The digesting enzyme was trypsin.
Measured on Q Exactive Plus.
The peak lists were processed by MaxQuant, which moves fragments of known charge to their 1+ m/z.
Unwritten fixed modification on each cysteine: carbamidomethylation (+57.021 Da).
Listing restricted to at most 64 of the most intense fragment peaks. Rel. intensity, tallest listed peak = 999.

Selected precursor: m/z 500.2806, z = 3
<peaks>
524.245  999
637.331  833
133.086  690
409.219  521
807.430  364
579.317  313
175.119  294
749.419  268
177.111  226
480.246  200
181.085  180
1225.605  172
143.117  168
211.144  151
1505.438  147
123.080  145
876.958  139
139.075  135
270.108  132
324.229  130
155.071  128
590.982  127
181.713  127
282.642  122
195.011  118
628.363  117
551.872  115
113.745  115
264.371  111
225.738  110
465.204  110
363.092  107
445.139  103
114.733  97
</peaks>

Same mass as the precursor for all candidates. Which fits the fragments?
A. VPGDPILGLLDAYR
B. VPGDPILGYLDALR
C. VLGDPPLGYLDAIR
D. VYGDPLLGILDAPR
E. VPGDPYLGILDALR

Best fit: A
For the b and y ions, the match counts are 7 for A, 4 for B, 4 for C, 1 for D and 1 for E.

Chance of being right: 99%
Fragment matches: 175.119: y1; 409.219: y3; 524.245: y4; 637.331: y5; 807.430: y7; 579.317: b6; 749.419: b8; 211.144: internal PI; 270.108: internal PGD; 324.229: internal PIL; 480.246: internal PGDPI